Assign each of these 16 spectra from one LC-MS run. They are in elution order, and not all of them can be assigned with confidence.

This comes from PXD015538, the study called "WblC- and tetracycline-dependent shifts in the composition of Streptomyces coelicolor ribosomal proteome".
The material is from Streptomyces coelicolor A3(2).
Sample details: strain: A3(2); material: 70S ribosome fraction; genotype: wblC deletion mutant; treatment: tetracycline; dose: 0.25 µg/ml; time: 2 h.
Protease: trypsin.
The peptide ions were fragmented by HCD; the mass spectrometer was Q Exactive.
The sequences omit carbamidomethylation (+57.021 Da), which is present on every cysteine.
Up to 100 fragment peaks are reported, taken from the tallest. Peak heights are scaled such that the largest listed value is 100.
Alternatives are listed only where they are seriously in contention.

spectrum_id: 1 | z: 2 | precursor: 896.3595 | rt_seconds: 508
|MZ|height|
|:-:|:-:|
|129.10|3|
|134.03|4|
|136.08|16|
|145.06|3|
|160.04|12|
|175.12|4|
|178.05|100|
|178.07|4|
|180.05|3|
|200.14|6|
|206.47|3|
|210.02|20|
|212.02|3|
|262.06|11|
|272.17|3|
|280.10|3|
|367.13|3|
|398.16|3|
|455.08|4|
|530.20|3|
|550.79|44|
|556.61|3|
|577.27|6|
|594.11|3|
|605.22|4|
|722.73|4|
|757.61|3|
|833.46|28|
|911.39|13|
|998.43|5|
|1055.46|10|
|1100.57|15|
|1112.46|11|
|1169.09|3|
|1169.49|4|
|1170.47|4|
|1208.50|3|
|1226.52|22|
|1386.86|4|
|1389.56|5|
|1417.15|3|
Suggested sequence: unidentified
Part of the spectrum fits: GGSGGSYGGGGSGGGYGGGSGSR (2+), giving 175.12 y1; 577.27 y7; 998.43 y12; 1055.46 y13; 1112.46 y14; 1169.49 y15; 1226.52 y16

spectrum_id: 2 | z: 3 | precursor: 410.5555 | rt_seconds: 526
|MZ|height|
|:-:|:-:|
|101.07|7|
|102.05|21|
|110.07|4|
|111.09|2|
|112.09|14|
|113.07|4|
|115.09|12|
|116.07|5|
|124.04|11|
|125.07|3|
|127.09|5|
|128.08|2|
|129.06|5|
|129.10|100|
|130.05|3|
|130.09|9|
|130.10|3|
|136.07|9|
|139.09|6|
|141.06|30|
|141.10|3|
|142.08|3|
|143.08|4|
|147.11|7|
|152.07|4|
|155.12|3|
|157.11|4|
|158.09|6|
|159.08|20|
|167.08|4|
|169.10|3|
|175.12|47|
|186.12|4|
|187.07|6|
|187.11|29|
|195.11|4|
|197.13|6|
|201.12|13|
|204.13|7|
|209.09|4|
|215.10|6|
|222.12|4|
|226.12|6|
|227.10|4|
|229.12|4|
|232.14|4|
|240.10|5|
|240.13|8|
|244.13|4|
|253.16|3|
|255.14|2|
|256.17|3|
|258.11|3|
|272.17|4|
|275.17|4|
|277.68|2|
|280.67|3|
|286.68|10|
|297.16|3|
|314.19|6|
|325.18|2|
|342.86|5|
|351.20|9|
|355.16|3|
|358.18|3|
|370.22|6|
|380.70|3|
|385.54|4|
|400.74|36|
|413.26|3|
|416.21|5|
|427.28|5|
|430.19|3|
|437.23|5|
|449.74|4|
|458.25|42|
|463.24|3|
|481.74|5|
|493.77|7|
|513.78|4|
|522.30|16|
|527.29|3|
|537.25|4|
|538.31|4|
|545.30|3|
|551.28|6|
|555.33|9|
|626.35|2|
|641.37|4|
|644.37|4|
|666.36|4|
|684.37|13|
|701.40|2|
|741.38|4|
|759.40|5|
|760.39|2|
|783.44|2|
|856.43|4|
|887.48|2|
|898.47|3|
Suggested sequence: KDVGAAAGDAARK - favoured, 65%
Fragment assignments: 129.10 y1-H2O; 112.09 immonium R-NH3; 130.09 y1-NH3; 147.11 y1; 493.77 y11++; 226.12 b2-H2O; 551.28 y12++; 427.28 y4-H2O; 759.40 y8; 856.43 b10; 227.10 b2-NH3; 244.13 b2; 280.67 y5++; 325.18 b3-H2O; 887.48 y10

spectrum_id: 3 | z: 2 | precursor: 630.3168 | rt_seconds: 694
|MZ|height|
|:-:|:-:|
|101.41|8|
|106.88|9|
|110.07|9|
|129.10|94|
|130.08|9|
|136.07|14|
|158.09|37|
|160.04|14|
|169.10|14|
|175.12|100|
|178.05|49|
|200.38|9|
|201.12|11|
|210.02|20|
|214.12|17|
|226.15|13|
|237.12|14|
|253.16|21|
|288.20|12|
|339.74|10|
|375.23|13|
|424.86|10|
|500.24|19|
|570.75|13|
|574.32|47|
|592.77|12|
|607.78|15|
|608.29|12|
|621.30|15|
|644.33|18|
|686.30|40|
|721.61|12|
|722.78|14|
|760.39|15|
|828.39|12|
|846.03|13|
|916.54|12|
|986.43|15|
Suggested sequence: LRDDADAAASVR - probable, 85%
Fragment assignments: 175.12 y1; 574.32 y6; 686.30 b6; 158.09 y1-NH3; 253.16 b2-NH3; 500.24 b4; 214.12 int AAA; 760.39 y8; 986.43 b10; 828.39 b8

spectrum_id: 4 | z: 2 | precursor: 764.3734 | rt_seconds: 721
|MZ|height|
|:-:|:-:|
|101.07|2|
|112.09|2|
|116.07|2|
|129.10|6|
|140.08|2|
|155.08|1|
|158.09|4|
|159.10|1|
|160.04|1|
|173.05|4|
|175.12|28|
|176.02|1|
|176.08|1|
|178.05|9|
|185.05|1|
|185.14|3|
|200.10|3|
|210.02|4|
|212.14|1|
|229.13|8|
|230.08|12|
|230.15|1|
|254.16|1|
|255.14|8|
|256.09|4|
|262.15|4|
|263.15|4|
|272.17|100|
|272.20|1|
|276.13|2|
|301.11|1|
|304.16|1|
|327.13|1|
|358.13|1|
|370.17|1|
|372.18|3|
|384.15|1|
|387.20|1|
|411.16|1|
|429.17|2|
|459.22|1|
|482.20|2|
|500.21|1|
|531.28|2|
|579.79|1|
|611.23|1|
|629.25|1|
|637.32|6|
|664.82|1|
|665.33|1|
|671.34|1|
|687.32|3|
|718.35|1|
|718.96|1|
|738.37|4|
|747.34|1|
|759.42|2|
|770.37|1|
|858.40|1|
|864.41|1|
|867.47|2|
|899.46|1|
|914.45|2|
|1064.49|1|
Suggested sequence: unidentified

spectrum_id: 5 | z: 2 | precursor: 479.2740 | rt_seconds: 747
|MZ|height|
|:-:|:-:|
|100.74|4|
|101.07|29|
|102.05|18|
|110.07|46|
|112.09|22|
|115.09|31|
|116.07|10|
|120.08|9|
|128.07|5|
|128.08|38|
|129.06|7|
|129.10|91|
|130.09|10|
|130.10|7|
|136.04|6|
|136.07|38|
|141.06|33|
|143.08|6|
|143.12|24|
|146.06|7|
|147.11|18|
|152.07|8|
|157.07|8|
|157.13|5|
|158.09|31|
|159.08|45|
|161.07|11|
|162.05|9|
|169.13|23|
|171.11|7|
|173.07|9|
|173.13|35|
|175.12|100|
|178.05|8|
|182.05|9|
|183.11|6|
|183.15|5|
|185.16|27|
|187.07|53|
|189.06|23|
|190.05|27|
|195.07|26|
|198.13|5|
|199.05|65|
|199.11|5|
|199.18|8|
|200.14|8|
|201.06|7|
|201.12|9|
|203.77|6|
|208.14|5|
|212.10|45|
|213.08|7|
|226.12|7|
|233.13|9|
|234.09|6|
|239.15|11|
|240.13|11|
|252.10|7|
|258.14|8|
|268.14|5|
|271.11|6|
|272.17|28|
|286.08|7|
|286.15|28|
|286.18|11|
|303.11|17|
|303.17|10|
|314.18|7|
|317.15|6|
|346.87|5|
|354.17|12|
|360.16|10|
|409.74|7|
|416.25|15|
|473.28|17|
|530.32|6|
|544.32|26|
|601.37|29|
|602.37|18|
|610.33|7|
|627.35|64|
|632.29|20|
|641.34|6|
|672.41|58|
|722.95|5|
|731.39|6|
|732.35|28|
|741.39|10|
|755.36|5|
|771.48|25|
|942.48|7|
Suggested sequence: ADVKAGAVAR - probable, 95%
Fragment assignments: 175.12 y1; 672.41 y7; 187.07 b2; 159.08 a2; 158.09 y1-NH3; 544.32 y6; 771.48 y8; 112.09 immonium R-NH3; 473.28 y5; 416.25 y4; 258.14 a3

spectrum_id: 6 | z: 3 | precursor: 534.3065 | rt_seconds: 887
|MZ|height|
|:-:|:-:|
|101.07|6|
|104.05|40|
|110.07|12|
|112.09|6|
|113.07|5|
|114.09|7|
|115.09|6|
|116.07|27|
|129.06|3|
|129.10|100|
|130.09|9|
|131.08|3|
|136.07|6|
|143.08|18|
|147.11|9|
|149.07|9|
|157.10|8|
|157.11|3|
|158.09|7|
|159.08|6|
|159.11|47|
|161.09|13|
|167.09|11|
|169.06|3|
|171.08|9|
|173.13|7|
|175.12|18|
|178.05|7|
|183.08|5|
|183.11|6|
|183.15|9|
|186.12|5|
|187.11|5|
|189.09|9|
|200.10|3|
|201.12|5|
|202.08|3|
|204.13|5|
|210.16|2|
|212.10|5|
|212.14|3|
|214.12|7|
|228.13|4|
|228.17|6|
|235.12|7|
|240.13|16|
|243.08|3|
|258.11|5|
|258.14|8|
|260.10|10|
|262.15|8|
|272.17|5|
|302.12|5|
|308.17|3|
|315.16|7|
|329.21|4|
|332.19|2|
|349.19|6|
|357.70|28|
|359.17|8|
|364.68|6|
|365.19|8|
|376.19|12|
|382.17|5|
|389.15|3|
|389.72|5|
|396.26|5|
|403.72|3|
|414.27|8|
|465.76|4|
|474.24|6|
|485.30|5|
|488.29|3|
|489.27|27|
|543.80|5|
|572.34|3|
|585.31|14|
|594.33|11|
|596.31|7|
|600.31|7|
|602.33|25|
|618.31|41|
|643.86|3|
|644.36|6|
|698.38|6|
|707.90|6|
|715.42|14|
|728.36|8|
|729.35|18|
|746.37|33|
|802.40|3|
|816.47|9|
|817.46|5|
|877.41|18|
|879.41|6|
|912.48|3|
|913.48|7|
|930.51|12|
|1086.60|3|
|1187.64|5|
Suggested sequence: no reliable match

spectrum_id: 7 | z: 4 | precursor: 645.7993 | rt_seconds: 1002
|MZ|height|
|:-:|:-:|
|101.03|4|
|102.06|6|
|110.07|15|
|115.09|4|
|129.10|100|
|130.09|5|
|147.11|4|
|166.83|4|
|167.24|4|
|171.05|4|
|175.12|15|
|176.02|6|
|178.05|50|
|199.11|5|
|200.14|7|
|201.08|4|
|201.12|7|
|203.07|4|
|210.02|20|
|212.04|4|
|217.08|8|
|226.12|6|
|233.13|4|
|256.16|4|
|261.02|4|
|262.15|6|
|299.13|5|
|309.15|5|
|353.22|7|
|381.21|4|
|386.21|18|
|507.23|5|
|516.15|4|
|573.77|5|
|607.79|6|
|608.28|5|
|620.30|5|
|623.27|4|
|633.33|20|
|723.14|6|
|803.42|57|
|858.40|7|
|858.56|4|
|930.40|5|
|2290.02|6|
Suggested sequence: no peptide assigned

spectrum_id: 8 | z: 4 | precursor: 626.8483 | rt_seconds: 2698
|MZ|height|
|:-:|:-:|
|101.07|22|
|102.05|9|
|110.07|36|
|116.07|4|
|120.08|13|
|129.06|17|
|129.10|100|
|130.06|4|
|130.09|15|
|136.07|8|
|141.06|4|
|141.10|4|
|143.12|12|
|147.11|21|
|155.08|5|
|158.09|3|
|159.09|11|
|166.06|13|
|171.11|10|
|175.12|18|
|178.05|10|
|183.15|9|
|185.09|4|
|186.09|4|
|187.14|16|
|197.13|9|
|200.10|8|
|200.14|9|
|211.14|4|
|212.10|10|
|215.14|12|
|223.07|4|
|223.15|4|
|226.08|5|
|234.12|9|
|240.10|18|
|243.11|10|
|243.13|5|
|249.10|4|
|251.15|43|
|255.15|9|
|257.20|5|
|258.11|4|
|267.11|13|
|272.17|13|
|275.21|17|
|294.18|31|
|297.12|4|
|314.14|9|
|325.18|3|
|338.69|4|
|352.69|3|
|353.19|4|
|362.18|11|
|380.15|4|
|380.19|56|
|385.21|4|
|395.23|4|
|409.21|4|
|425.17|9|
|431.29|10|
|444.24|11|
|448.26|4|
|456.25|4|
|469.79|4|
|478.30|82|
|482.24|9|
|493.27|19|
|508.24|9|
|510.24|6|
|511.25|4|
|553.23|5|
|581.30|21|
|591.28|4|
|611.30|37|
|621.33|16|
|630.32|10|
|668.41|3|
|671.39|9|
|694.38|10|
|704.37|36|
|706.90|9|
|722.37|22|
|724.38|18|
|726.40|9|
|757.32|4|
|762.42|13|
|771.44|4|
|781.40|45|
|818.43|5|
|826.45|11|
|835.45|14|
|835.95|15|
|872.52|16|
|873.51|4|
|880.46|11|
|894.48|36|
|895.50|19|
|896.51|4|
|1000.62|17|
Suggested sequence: none found

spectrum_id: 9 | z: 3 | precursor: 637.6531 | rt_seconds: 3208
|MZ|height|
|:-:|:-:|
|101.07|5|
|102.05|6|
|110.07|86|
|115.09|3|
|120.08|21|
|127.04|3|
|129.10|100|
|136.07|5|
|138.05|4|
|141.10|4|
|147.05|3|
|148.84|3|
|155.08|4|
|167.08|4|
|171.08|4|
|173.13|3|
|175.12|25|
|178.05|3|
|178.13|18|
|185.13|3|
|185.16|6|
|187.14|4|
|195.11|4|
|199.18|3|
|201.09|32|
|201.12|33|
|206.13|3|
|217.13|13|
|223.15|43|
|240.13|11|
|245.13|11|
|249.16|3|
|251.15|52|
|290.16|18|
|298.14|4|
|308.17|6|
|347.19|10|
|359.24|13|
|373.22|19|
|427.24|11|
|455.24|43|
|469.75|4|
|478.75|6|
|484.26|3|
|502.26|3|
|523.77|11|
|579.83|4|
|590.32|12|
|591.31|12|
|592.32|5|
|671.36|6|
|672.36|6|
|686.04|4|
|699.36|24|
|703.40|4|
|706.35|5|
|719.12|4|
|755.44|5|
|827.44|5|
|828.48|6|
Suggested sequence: unidentified

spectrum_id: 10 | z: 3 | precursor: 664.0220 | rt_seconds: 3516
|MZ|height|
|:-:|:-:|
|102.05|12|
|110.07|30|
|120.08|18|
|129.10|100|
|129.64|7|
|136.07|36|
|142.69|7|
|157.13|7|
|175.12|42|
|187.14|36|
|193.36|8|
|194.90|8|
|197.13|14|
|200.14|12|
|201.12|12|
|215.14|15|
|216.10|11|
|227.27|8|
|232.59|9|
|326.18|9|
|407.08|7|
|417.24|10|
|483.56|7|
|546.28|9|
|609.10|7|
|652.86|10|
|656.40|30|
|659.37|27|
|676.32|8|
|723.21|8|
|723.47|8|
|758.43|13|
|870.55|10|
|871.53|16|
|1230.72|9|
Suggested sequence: ASKTNMKTGEALVIELER - probable, 90%
Fragment assignments: 175.12 y1; 659.37 y5; 758.43 y6; 102.05 immonium E; 417.24 y3; 546.28 y4

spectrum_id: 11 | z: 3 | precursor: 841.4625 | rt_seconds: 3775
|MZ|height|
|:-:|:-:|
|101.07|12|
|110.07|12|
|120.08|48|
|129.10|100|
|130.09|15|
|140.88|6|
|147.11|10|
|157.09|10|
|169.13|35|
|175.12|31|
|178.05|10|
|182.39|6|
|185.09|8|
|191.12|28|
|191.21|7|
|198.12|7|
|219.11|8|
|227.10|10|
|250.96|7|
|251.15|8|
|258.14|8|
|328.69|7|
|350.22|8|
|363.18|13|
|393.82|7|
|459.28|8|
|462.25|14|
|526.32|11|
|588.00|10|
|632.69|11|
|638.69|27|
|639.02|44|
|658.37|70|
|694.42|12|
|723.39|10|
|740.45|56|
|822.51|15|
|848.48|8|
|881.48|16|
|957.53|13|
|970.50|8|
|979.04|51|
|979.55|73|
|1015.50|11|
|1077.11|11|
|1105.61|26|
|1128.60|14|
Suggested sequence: SPQGPVPVHATTLADLARPPATGLR - probable, 90%
Fragment assignments: 979.55 y19++ isotope; 979.04 y19++; 175.12 y1; 1105.61 y22++; 101.07 immonium Q; 110.07 immonium H; 526.32 y10++; 1077.11 y21++; 157.09 a2; 185.09 b2; 970.50 b10

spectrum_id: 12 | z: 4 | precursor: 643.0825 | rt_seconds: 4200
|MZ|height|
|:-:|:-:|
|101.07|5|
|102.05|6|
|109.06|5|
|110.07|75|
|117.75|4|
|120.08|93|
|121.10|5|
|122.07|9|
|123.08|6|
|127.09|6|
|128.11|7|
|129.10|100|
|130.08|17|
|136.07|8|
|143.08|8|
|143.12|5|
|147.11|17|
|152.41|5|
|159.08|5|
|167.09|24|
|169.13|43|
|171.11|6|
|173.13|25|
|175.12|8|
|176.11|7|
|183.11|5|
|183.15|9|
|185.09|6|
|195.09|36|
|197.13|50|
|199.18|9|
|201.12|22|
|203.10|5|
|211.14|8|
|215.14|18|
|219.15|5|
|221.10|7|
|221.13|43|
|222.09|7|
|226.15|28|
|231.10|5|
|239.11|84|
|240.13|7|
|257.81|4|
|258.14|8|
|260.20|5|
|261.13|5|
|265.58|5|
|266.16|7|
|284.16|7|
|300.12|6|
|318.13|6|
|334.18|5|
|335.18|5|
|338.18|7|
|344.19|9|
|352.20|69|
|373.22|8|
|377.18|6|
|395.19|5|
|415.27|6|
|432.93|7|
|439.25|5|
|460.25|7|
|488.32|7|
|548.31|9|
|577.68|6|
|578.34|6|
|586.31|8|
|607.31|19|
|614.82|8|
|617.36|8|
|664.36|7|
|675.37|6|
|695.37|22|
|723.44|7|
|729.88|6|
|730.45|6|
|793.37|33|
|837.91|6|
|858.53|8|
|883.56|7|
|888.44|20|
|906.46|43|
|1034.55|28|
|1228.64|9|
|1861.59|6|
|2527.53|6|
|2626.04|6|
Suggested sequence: THIPVFVTESMVGHKLGEFSPTR - secure, 99%
Fragment assignments: 120.08 immonium F; 239.11 b2; 110.07 immonium H; 352.20 b3; 197.13 int PV; 906.46 y8; 169.13 int PV-CO; 195.09 int GH; 793.37 y7; 1034.55 y9; 173.13 int VT-CO; 167.09 int GH-CO; 695.37 b6; 201.12 int VT; 888.44 y16++; 607.31 y5; 183.15 int IP-CO; 1228.64 y11; 548.31 b5; 344.19 int PVF; 175.12 y1; 614.82 y11++; 586.31 y10++; 211.14 int IP; 373.22 y3; 221.10 b2-H2O; 460.25 y4; 266.16 int HK; 664.36 y12++; 729.88 y13++; 300.12 int TES-H2O; 318.13 int TES; 102.05 immonium E; 171.11 int LG; 837.91 y15++; 185.09 int SP; 334.18 b3-H2O; 231.10 int TE; 183.11 int VT-H2O; 439.25 b8-H2O++; 143.12 int LG-CO; 203.10 int TE-CO

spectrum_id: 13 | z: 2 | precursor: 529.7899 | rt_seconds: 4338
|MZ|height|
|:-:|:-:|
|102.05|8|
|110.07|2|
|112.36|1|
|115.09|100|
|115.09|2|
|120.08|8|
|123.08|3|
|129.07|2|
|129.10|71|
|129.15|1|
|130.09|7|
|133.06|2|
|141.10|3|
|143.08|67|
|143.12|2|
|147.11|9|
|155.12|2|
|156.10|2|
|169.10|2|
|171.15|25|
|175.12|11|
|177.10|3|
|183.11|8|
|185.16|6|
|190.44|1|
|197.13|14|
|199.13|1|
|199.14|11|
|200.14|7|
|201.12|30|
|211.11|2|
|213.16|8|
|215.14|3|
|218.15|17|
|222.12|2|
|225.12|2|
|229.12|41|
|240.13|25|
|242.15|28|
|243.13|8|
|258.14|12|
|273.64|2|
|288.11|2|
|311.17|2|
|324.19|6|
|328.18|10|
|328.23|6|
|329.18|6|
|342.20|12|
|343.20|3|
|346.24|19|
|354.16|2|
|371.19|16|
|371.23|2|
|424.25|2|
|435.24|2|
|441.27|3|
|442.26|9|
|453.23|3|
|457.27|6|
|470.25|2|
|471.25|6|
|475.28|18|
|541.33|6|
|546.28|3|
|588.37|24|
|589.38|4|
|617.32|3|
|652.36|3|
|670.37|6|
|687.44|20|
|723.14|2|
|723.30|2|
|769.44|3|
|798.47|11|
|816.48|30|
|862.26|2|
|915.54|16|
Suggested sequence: [Acetyl]-SKLAVEVDR - uncertain, 45%
Fragment assignments: 240.13 b2-H2O; 258.14 b2; 175.12 y1; 442.26 b4; 102.05 a1; 670.37 b6; 541.33 b5; 769.44 b7; 652.36 b6-H2O; 617.32 y5; 424.25 b4-H2O; 371.23 b3

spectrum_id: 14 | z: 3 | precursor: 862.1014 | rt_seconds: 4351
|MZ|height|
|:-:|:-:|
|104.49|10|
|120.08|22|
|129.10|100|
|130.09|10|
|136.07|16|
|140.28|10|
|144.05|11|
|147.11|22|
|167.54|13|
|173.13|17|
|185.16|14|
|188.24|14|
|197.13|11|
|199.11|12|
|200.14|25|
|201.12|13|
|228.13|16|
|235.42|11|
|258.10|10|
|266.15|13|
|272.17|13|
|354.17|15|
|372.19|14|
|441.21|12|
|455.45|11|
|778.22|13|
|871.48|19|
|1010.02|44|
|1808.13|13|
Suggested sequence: no reliable match

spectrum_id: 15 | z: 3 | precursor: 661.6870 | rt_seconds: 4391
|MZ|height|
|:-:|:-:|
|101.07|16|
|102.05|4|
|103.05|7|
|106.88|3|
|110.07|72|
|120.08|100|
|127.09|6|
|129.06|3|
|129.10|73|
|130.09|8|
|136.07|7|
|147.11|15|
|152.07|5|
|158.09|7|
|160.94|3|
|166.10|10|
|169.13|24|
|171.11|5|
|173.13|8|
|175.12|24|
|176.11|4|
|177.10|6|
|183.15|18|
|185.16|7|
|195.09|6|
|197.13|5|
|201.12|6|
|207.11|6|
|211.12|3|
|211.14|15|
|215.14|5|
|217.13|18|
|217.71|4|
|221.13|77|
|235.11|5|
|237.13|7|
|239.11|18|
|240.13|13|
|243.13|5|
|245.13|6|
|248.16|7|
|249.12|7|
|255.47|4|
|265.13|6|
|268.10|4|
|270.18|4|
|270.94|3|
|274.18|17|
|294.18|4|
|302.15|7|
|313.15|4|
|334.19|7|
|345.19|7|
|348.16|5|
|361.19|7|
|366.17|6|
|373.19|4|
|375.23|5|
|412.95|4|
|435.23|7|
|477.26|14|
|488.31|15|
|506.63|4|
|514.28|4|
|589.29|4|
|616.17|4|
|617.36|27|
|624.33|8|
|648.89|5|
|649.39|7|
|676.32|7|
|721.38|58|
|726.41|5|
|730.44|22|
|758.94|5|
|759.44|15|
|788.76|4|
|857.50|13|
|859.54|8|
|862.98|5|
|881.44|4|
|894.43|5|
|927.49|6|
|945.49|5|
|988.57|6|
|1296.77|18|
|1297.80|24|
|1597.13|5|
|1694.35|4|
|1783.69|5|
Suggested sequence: LGVPKEYASFAVPFGATTK - probable, 90%
Fragment assignments: 120.08 immonium F; 129.10 y1-H2O; 721.38 y7; 147.11 y1; 477.26 y5; 624.33 y6; 130.09 y1-NH3; 248.16 y2; 676.32 int PKEYAS; 136.07 immonium Y; 361.19 y7++; 302.15 int PFG; 927.49 b9-H2O; 945.49 b9; 171.11 b2; 589.29 int PKEYA; 270.18 b3; 102.05 immonium E
Likely also present: TFPVHTPIVEKIELVTR (3+), giving 175.12 y1; 249.12 b2; 375.23 y3; 488.31 y4; 617.36 y5; 730.44 y6; 1296.77 y11

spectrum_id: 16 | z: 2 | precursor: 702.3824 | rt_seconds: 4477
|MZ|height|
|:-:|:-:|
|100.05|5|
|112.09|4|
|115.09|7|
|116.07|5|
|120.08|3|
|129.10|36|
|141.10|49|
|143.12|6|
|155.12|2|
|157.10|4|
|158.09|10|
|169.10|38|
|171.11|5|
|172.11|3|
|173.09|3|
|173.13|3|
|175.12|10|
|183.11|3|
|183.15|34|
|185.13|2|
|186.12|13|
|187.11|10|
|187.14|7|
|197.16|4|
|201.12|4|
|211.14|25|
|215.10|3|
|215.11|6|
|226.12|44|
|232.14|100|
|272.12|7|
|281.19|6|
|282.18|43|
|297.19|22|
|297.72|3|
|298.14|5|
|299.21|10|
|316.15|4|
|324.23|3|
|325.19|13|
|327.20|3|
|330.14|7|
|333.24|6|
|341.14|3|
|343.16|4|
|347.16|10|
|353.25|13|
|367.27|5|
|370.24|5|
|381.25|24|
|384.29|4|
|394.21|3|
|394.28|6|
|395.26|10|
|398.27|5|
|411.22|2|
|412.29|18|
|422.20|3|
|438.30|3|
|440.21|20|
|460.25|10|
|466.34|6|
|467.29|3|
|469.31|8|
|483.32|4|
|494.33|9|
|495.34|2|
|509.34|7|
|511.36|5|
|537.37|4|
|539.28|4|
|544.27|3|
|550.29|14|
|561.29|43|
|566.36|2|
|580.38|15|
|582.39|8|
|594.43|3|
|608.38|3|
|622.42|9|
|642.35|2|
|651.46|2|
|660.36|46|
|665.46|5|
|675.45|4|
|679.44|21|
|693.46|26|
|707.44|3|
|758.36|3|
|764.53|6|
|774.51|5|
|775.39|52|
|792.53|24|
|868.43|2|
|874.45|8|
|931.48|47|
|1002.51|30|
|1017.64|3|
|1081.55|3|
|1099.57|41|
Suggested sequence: unknown